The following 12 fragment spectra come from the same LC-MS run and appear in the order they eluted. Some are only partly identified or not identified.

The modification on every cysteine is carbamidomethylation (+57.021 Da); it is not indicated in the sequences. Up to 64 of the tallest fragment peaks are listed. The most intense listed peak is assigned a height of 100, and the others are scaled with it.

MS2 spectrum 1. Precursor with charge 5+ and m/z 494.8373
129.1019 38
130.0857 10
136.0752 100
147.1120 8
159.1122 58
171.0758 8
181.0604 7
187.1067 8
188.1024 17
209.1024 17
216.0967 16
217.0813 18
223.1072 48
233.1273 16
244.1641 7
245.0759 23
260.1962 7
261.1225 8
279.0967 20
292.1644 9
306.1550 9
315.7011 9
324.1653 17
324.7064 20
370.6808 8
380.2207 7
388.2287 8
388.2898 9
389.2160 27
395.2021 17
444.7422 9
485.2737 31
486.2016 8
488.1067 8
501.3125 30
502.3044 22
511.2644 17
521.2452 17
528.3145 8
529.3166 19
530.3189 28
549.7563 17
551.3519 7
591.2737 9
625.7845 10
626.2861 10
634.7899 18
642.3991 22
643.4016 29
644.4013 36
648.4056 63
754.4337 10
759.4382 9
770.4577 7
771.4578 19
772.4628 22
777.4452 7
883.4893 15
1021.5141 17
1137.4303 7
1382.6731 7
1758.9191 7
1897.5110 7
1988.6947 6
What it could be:
#1 SVHAVHSHADGTSYDEEPYKIK (very strong)
Mass error: -2.4 ppm
Share of listed intensity explained: 56%
What each peak is:
ion	m/z
y1	147.1120
y2	260.1962
y3	388.2898
y4	551.3519
y5	648.4056
y5 2+	324.7064
y6	777.4452
y8	1021.5141
y8 2+	511.2644
b2	187.1067
b3	324.1653
b4	395.2021
b10 2+	521.2452
b11 2+	549.7563
y1-H2O	129.1019
y1-NH3	130.0857
y6-H2O	759.4382
y6-H2O 2+	380.2207
y7-H2O 2+	444.7422
b3-H2O	306.1550
b12-H2O 2+	591.2737
b13-H2O 2+	634.7899
a2	159.1122
HA internal	209.1024
DE-CO internal	217.0813
PY-CO internal	233.1273
DE internal	245.0759
PY internal	261.1225
YD internal	279.0967
YK internal	292.1644
PYK internal	389.2160
immonium Y	136.0752

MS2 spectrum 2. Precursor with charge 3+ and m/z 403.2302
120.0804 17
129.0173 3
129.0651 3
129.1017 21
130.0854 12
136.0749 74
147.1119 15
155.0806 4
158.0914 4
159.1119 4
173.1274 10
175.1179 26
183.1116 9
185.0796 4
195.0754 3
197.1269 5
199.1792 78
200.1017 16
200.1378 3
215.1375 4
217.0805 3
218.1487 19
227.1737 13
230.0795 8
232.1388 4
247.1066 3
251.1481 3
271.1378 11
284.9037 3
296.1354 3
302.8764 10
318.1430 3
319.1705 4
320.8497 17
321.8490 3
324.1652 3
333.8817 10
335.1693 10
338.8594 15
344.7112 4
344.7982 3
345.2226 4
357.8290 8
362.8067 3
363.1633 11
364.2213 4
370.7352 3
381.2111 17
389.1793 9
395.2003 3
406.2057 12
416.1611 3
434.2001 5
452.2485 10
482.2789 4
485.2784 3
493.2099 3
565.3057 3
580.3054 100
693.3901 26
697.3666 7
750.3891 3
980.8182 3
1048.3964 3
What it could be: no peptide assigned

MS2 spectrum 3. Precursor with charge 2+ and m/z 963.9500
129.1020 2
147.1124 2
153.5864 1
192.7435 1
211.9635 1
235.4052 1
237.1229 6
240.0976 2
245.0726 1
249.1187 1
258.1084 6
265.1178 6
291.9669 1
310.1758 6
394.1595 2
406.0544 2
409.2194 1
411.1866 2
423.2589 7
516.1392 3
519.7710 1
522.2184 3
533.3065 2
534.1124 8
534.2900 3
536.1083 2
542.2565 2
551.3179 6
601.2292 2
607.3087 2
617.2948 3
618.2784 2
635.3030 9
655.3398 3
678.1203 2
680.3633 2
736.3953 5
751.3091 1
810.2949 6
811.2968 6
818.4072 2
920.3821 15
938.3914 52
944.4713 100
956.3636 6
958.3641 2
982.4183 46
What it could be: unassigned

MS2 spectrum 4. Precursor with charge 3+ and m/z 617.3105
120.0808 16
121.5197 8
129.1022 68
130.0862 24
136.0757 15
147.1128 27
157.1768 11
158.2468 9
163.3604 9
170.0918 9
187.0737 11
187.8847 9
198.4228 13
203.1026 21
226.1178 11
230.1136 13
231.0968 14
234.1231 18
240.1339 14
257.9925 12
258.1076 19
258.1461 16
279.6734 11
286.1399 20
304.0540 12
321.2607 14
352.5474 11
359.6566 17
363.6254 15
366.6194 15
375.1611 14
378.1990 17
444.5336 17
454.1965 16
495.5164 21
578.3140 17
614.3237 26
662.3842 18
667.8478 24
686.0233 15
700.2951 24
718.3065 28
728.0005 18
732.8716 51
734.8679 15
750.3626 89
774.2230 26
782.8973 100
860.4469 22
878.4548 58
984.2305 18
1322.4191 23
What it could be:
#1 DGITETQNIKGDTVGSSK (strong)
Mass error: +1.7 ppm
Share of listed intensity explained: 42%
What each peak is:
ion	m/z
y1	147.1128
y4	378.1990
y6	578.3140
y8	750.3626
y9	878.4548
y13 2+	667.8478
y15 2+	782.8973
b3	286.1399
y1-H2O	129.1022
y1-NH3	130.0862
y9-H2O	860.4469
a3	258.1461

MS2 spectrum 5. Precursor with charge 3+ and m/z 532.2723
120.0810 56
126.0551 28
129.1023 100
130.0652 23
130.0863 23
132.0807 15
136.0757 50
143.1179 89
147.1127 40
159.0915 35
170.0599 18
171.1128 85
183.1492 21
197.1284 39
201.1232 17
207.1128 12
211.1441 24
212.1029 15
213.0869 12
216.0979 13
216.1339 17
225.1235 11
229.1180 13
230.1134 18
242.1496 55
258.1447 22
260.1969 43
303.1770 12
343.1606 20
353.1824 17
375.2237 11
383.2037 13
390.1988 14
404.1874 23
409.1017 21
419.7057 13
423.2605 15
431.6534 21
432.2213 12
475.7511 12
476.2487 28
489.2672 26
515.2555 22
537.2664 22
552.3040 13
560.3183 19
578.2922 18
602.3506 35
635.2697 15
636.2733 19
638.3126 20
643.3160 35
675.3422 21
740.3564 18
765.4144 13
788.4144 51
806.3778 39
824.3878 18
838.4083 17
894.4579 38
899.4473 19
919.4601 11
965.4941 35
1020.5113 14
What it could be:
#1 SKQSFTQGELNDLK (very strong)
Mass error: -3.0 ppm
Share of listed intensity explained: 28%
What each peak is:
ion	m/z
y1	147.1127
y2	260.1969
y3	375.2237
y4	489.2672
y5	602.3506
y7	788.4144
b2	216.1339
b5	578.2922
y1-H2O	129.1023
y1-NH3	130.0863
y8-NH3	899.4473
b4-H2O 2+	207.1128
LND internal	343.1606
immonium F	120.0810
Probably mixed in: VAENVEYLK, charge 2, m/z 532.79; its peaks: b2 171.1128, y3 423.2605, y4 552.3040, y6 765.4144, y7 894.4579, y8 965.4941

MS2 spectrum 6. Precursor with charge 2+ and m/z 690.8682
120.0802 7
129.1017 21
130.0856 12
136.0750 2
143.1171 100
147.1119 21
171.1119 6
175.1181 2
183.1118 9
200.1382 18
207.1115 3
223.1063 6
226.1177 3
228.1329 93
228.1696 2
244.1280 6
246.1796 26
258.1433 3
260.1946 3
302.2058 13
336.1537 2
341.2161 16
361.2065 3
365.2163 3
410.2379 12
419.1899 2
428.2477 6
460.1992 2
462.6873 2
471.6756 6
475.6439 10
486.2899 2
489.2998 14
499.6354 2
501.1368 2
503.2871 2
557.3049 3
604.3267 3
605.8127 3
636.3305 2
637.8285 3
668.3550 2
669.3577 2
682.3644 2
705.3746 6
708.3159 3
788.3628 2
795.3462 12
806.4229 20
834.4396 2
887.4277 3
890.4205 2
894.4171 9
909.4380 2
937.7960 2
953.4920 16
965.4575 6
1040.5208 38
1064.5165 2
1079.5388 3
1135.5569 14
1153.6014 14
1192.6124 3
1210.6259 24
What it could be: no peptide assigned

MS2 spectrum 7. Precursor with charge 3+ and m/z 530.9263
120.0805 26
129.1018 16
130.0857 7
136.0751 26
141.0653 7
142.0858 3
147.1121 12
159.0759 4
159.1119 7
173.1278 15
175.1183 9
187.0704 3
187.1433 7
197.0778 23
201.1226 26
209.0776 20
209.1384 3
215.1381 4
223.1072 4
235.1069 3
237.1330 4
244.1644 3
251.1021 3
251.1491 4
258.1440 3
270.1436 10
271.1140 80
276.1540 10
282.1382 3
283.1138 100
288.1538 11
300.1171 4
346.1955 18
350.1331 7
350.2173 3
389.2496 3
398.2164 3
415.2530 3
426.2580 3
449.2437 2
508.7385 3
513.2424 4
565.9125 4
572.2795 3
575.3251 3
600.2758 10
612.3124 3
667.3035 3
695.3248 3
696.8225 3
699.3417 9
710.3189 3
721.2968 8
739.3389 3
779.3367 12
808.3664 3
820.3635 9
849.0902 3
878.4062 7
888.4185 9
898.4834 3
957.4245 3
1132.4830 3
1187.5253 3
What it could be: unidentified

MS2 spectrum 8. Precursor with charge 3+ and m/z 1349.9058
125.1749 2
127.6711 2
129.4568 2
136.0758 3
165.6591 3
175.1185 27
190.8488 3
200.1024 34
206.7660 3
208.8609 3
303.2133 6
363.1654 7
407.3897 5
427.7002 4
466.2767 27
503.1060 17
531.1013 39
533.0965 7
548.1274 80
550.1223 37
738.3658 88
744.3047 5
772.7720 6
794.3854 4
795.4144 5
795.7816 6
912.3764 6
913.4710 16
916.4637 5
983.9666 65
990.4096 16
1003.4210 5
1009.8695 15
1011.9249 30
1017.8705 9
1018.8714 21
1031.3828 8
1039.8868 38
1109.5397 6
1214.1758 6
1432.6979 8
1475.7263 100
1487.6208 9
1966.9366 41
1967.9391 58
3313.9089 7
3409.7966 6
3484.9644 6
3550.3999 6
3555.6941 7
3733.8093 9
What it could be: no peptide assigned

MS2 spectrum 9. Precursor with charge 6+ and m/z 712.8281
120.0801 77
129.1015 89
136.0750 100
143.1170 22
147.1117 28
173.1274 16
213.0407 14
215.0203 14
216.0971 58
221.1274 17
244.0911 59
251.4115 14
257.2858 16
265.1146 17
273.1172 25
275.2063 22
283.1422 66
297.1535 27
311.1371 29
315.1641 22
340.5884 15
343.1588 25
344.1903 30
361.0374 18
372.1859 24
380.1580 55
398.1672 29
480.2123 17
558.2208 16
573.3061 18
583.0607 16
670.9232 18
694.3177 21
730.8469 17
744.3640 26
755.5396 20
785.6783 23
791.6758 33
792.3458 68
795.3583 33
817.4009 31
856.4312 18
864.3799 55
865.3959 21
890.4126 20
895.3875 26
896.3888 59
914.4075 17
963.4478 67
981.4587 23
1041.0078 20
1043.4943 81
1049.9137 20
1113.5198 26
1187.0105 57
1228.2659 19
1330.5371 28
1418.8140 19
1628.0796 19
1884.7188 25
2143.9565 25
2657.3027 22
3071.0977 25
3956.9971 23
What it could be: unassigned

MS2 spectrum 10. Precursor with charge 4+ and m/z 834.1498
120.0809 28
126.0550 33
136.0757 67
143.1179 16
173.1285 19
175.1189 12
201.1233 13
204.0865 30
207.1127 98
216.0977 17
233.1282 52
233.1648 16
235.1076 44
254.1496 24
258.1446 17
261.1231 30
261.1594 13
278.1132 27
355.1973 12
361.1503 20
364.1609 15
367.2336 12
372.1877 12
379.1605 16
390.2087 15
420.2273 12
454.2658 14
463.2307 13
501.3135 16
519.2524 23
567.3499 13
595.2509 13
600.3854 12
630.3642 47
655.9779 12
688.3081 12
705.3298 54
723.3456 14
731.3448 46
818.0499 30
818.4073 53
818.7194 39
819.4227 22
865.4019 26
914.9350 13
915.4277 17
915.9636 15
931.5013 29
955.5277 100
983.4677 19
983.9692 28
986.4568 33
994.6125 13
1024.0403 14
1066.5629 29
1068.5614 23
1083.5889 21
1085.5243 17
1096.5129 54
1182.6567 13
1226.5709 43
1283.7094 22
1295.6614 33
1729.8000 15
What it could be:
#1 SFYNTVGIPYPEHVGMSEEQHLLWETNR (strong)
Mass error: +4.2 ppm
Share of listed intensity explained: 58%
What each peak is:
ion	m/z
y1	175.1189
y3	390.2087
y4	519.2524
y5	705.3298
y7	931.5013
y8	1068.5614
y14	1729.8000
y14 2+	865.4019
y15 2+	914.9350
y16 2+	983.4677
y16 3+	655.9779
y18 2+	1096.5129
y18 3+	731.3448
y20 2+	1226.5709
y20 3+	818.0499
b2	235.1076
y5-NH3	688.3081
b5-H2O	595.2509
a2	207.1127
TV-CO internal	173.1285
TV internal	201.1233
NT internal	216.0977
PY-CO internal	233.1282
TVG internal	258.1446
PY internal	261.1231
YN internal	278.1132
YNT-H2O internal	361.1503
PEH internal	364.1609
VGIP internal	367.2336
NTVG internal	372.1877
YNT internal	379.1605
PEHV internal	463.2307
PYPEHV internal	723.3456
immonium F	120.0809
immonium Y	136.0757
y16 2+ iso1	983.9692

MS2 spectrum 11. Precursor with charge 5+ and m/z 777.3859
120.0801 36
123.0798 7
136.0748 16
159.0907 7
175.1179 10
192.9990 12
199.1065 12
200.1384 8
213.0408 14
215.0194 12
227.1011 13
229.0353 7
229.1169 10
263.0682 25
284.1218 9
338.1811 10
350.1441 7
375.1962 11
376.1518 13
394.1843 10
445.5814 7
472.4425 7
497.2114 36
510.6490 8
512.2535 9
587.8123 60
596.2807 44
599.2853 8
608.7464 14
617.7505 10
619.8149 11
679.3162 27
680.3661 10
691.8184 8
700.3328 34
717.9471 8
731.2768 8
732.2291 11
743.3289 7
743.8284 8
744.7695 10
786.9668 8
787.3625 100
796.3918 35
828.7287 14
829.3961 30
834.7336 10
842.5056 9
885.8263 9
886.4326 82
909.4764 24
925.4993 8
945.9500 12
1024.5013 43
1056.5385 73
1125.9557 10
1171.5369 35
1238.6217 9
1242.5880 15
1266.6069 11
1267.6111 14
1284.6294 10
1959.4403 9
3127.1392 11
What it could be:
#1 (pyro)-QTHFVTVLDMLLPEGATDHYFTDLVGLVSTSHAER (strong)
Mass error: -0.1 ppm
Share of listed intensity explained: 57%
What each peak is:
ion	m/z
y1	175.1179
y3	375.1962
y4	512.2535
y5	599.2853
y6	700.3328
y7	787.3625
y7 2+	394.1843
y8	886.4326
y10	1056.5385
y23 3+	834.7336
b3	350.1441
b4	497.2114
b5	596.2807
b7	796.3918
b8	909.4764
b9	1024.5013
y23-H2O 2+	1242.5880
b6-H2O	679.3162
PE-CO internal	199.1065
PE internal	227.1011
LD internal	229.1169
PEG internal	284.1218
immonium F	120.0801
immonium Y	136.0748

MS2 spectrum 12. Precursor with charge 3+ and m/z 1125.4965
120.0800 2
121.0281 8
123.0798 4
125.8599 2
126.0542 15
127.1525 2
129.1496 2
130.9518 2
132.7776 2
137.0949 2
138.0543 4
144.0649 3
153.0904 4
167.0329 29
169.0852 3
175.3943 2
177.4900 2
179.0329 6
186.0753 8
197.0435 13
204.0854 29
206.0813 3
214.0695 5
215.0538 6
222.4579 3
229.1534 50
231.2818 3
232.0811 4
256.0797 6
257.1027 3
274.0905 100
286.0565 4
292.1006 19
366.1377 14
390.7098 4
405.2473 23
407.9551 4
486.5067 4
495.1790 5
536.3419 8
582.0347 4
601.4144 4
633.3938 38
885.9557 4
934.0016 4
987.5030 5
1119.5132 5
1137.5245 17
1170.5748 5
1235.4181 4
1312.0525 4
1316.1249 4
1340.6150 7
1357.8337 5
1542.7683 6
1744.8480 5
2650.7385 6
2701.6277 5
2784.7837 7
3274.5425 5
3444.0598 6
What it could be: unknown

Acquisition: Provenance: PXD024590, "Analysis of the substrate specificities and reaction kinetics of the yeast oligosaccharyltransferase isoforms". Sample source (organism): Saccharomyces cerevisiae. Recorded for this sample: strain: BY4742 derivative; material: purified oligosaccharyltransferase complex; genotype: OST3 complex only (ost6 deletion, OST3 overexpression, OST4-1D4 tag); extract: tryptic peptides, EndoH deglycosylated. Peptides were produced with trypsin as the protease. Mass spectrometer Q Exactive, fragmentation HCD.